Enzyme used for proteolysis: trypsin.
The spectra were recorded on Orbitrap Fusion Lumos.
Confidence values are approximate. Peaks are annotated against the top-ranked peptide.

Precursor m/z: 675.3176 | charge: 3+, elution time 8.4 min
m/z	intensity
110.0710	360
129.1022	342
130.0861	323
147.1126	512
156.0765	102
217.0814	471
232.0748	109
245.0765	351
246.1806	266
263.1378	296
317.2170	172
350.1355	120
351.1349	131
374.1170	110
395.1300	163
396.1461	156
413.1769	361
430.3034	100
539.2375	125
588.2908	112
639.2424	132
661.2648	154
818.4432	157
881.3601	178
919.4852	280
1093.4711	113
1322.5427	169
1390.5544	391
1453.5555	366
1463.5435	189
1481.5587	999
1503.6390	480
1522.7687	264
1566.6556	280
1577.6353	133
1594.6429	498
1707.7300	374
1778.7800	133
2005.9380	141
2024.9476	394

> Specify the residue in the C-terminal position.
Lysine, symbol K.

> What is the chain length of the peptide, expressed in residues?
The peptide has 17 residues.

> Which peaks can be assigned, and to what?
110.0710 is Imm-H | 129.1022 is y1-H2O | 130.0861 is y1-NH3 | 147.1126 is y1 | 217.0814 is a2 | 245.0765 is b2 | 246.1806 is y2 | 317.2170 is y3 | 374.1170 is b3 | 430.3034 is y4 | 639.2424 is b5 | 661.2648 is b11^2 | 818.4432 is y7 | 881.3601 is b7 | 919.4852 is y8 | 1453.5555 is a12 | 1463.5435 is b12-H2O | 1481.5587 is b12 | 1522.7687 is y13 | 1566.6556 is a13 | 1577.6353 is b13-NH3 | 1594.6429 is b13 | 1707.7300 is b14 | 1778.7800 is b15

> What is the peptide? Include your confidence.
- DEEQHLESHTDC[Carbamidomethyl]ILAVK (confidence 99%)

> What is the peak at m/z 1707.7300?
m/z 1707.7300 is labelled b14, which refers to the first 14 residues (DEEQHLESHTDCIL), charge 1+.

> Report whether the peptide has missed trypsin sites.
No, none.

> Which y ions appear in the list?
y1, y2, y3, y4, y7, y8 and y13.